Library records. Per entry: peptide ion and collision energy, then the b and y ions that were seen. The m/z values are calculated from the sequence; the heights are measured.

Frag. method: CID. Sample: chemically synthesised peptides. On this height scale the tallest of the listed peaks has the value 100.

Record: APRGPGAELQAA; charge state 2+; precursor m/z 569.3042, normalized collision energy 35
161.0921   1 y(2)
169.0972   1 b(2)
289.1506   3 y(3)
304.1692   1 b(7)²⁺
325.1983   3 b(3)
368.6905   4 b(8)²⁺
382.2197   2 b(4)
402.2347   3 y(4)
425.2325   14 b(9)²⁺
479.2725   1 b(5)
485.2592   1 y(10)²⁺
489.2618   73 b(10)²⁺
524.7803   100 b(11)²⁺
531.2773   2 y(5)
533.7856   9 y(11)²⁺
536.2939   4 b(6)
602.3144   1 y(6)
607.3311   6 b(7)
659.3359   1 y(7)
736.3737   13 b(8)
756.3887   1 y(8)
813.4101   2 y(9)
849.4577   15 b(9)
969.5112   1 y(10)
977.5163   6 b(10)
1048.5535   1 b(11)
1066.5640   1 y(11)

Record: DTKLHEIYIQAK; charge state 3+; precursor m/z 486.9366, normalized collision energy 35
147.1128   2 y(1)
173.0921   1 b(3)²⁺
217.0819   6 b(2)
218.1499   4 y(2)
230.1499   2 y(4)²⁺
298.1635   7 b(5)²⁺
311.6816   8 y(5)²⁺
345.1768   2 b(3)
346.2085   9 y(3)
362.6848   32 b(6)²⁺
368.2236   3 y(6)²⁺
419.2269   12 b(7)²⁺
432.7449   1 y(7)²⁺
458.2609   3 b(4)
459.2926   27 y(4)
500.7585   3 b(8)²⁺
501.2744   14 y(8)²⁺
557.8164   22 y(9)²⁺
595.3198   19 b(5)
621.8639   38 y(10)²⁺
622.3559   100 y(5)
656.8484   5 b(11)²⁺
672.3877   8 y(11)²⁺
724.3624   9 b(6)
735.4399   25 y(6)
837.4465   2 b(7)
864.4825   9 y(7)
1000.5098   1 b(8)
1001.5414   1 y(8)
1113.5939   1 b(9)
1114.6255   1 y(9)
1241.6525   1 b(10)

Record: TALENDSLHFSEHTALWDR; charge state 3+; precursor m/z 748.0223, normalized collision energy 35
286.1761   6 b(3)
290.1459   1 y(2)
295.1583   1 y(4)²⁺
381.2007   1 y(6)²⁺
415.2187   6 b(4)
449.7301   10 y(7)²⁺
476.2252   7 y(3)
491.2354   1 b(9)²⁺
514.2514   3 y(8)²⁺
529.2617   3 b(5)
557.7675   3 y(9)²⁺
589.3093   12 y(4)
608.2856   2 b(11)²⁺
631.3016   15 y(10)²⁺
644.2886   8 b(6)
660.3464   17 y(5)
672.8069   4 b(12)²⁺
699.8311   31 y(11)²⁺
731.3206   12 b(7)
741.3364   7 b(13)²⁺
761.3940   16 y(6)
791.8602   8 b(14)²⁺
799.8892   32 y(13)²⁺
827.3788   9 b(15)²⁺
844.4047   5 b(8)
857.4026   19 y(14)²⁺
883.9208   7 b(16)²⁺
898.4530   6 y(7)
976.9605   4 b(17)²⁺
978.9454   100 y(16)²⁺
981.4636   10 b(9)
1027.4956   9 y(8)
1071.0060   4 y(18)²⁺
1114.5276   6 y(9)
1128.5320   3 b(10)
1215.5641   1 b(11)
1261.5961   2 y(10)
1344.6067   4 b(12)
1398.6549   2 y(11)
1481.6655   1 b(13)
1511.7390   1 y(12)
1598.7710   1 y(13)

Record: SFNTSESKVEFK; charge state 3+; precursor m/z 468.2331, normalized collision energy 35
147.1128   1 y(1)
212.1155   1 y(3)²⁺
235.1077   9 b(2)
261.6497   1 y(4)²⁺
294.1812   4 y(2)
325.6972   1 y(5)²⁺
349.1506   1 b(3)
369.2133   3 y(6)²⁺
423.2238   1 y(3)
433.7346   1 y(7)²⁺
441.2036   1 b(8)²⁺
450.1983   2 b(4)
477.2505   3 y(8)²⁺
490.7378   1 b(9)²⁺
522.2922   1 y(4)
527.7744   10 y(9)²⁺
537.2303   1 b(5)
555.2591   2 b(10)²⁺
584.7958   100 y(10)²⁺
628.7933   1 b(11)²⁺
650.3872   1 y(5)
658.3301   2 y(11)²⁺
666.2729   1 b(6)
737.4192   1 y(6)
753.3050   1 b(7)
866.4618   1 y(7)
881.4000   1 b(8)
953.4938   1 y(8)
980.4683   1 b(9)
1054.5415   1 y(9)
1109.5110   1 b(10)

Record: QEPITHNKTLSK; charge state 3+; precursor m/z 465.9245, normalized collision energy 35
147.1128   2 y(1)
174.1181   1 y(3)²⁺
224.6419   1 y(4)²⁺
234.1448   2 y(2)
258.1085   7 b(2)
345.7109   10 y(6)²⁺
347.2289   3 y(3)
355.1612   1 b(3)
410.7010   1 b(7)²⁺
414.2403   9 y(7)²⁺
448.2766   21 y(4)
464.7642   11 y(8)²⁺
468.2453   1 b(4)
474.7485   1 b(8)²⁺
521.3062   6 y(9)²⁺
525.2723   1 b(9)²⁺
569.8326   100 y(10)²⁺
576.3715   3 y(5)
581.8144   1 b(10)²⁺
625.3304   25 b(11)²⁺
634.3539   3 y(11)²⁺
690.4145   19 y(6)
706.3519   1 b(6)
820.3948   1 b(7)
827.4734   1 y(7)
928.5211   1 y(8)
948.4897   1 b(8)
1049.5375   1 b(9)

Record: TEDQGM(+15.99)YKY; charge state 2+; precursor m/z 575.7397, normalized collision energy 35
182.0812   5 y(1)
231.0975   29 b(2)
310.1761   10 y(2)
339.1518   1 y(5)²⁺
346.1245   11 b(3)
403.1811   1 y(6)²⁺
460.6945   10 y(7)²⁺
473.2395   15 y(3)
474.1831   10 b(4)
485.2028   15 b(8)²⁺
525.2159   6 y(8)²⁺
531.2045   2 b(5)
620.2748   3 y(4)
677.2963   34 y(5)
678.2399   17 b(6)
805.3549   16 y(6)
841.3033   15 b(7)
920.3818   100 y(7)
969.3982   14 b(8)
1049.4244   1 y(8)

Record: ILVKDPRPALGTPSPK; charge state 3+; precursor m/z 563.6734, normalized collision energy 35
166.1024   1 y(3)²⁺
227.1754   7 b(2)
244.1656   16 y(2)
265.1526   1 y(5)²⁺
285.1865   1 b(5)²⁺
326.2438   8 b(3)
331.1976   2 y(3)
385.7240   1 y(8)²⁺
411.7634   3 b(7)²⁺
428.2504   8 y(4)
434.2504   2 y(9)²⁺
454.3388   11 b(4)
460.2898   1 b(8)²⁺
512.3009   4 y(10)²⁺
529.2980   5 y(5)
552.3504   92 b(10)²⁺
569.3657   100 b(5)
580.8611   1 b(11)²⁺
586.3195   5 y(6)
618.3408   6 y(12)²⁺
631.3850   2 b(12)²⁺
666.4185   3 b(6)
682.3882   5 y(13)²⁺
699.4036   5 y(7)
723.4274   6 b(14)²⁺
731.9225   10 y(14)²⁺
770.4407   3 y(8)
771.9537   3 b(15)²⁺
788.4645   4 y(15)²⁺
822.5196   1 b(7)
867.4935   41 y(9)
919.5724   1 b(8)
990.6095   1 b(9)
1120.6473   1 y(11)
1261.7627   1 b(12)

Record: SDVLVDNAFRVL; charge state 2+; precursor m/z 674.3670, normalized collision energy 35
203.0663   1 b(2)
231.1703   6 y(2)
302.1347   5 b(3)
360.2136   1 y(6)²⁺
387.2714   11 y(3)
415.2187   5 b(4)
467.2613   1 y(8)²⁺
514.2871   10 b(5)
523.8033   1 y(9)²⁺
534.3398   11 y(4)
559.2855   100 b(10)²⁺
573.3375   2 y(10)²⁺
605.3770   3 y(5)
608.8196   46 b(11)²⁺
629.3141   3 b(6)
630.8510   1 y(11)²⁺
719.4199   4 y(6)
743.3570   1 b(7)
814.3941   6 b(8)
834.4468   18 y(7)
933.5153   10 y(8)
961.4625   7 b(9)
1046.5994   4 y(9)
1117.5636   31 b(10)
1145.6677   1 y(10)
1216.6321   4 b(11)

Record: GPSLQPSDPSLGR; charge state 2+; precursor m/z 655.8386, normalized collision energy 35
232.1404   1 y(2)
242.1135   3 b(3)
345.2245   1 y(3)
355.1976   4 b(4)
366.1878   1 y(7)²⁺
414.7141   1 y(8)²⁺
432.2565   1 y(4)
478.7434   1 y(9)²⁺
483.2562   20 b(5)
529.3093   30 y(5)
535.2855   1 y(10)²⁺
578.8015   1 y(11)²⁺
580.3090   1 b(6)
627.3279   1 y(12)²⁺
644.3362   1 y(6)
667.3409   1 b(7)
731.3682   2 y(7)
782.3679   16 b(8)
828.4210   100 y(8)
879.4207   1 b(9)
956.4796   13 y(9)
966.4527   1 b(10)
1069.5636   2 y(10)
1079.5367   1 b(11)
1136.5582   1 b(12)
1156.5957   1 y(11)

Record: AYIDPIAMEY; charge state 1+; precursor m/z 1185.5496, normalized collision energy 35
348.1918   1 b(3)
442.1642   1 y(3)
463.2187   2 b(4)
513.2014   1 y(4)
560.2715   4 b(5)
626.2854   1 y(5)
673.3555   17 b(6)
723.3382   37 y(6)
744.3926   31 b(7)
838.3651   13 y(7)
875.4332   63 b(8)
951.4492   3 y(8)
1004.4758   100 b(9)
1114.5126   1 y(9)

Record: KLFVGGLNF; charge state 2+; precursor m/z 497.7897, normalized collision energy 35
166.0863   37 y(1)
242.1863   6 b(2)
273.1759   1 b(5)²⁺
280.1292   40 y(2)
358.2287   2 b(7)²⁺
389.2547   24 b(3)
393.2133   4 y(3)
415.2502   20 b(8)²⁺
450.2347   5 y(4)
488.3231   100 b(4)
507.2562   16 y(5)
545.3446   7 b(5)
602.3661   6 b(6)
606.3246   24 y(6)
715.4501   58 b(7)
753.3930   10 y(7)
829.4930   81 b(8)
866.4771   2 y(8)

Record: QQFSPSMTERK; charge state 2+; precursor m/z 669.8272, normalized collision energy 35
257.1244   11 b(2)
303.2139   48 y(2)
376.1920   1 y(6)²⁺
404.1928   13 b(3)
424.7184   21 y(7)²⁺
432.2565   22 y(3)
468.2344   15 y(8)²⁺
491.2249   9 b(4)
533.3042   68 y(4)
541.7686   56 y(9)²⁺
588.2776   14 b(5)
596.7744   78 b(10)²⁺
605.7979   16 y(10)²⁺
664.3447   11 y(5)
675.3097   1 b(6)
751.3767   10 y(6)
806.3502   42 b(7)
848.4294   100 y(7)
907.3978   29 b(8)
935.4615   45 y(8)
1036.4404   19 b(9)
1082.5299   61 y(9)
1192.5415   22 b(10)
1210.5885   20 y(10)

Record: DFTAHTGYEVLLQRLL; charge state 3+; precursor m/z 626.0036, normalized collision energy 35
201.1472   1 y(3)²⁺
245.1860   3 y(2)
263.1026   1 b(2)
265.1765   1 y(4)²⁺
321.7185   4 y(5)²⁺
337.1506   1 b(6)²⁺
364.1503   1 b(3)
378.2605   4 y(6)²⁺
401.2871   14 y(3)
427.7947   2 y(7)²⁺
435.1874   1 b(4)
447.1931   1 b(8)²⁺
492.3160   1 y(8)²⁺
529.3456   38 y(4)
561.2485   27 b(10)²⁺
572.2463   1 b(5)
573.8477   2 y(9)²⁺
602.3585   1 y(10)²⁺
617.7906   14 b(11)²⁺
642.4297   36 y(5)
673.2940   1 b(6)
674.3326   44 b(12)²⁺
721.4117   1 y(12)²⁺
730.3155   1 b(7)
738.3619   16 b(13)²⁺
755.5138   10 y(6)
807.4541   5 y(14)²⁺
816.4125   65 b(14)²⁺
854.5822   1 y(7)
872.9545   100 b(15)²⁺
880.9883   1 y(15)²⁺
893.3788   1 b(8)
983.6248   1 y(8)
1022.4214   5 b(9)
1121.4899   10 b(10)
1146.6881   1 y(9)
1234.5739   4 b(11)
1347.6580   1 b(12)
1475.7166   1 b(13)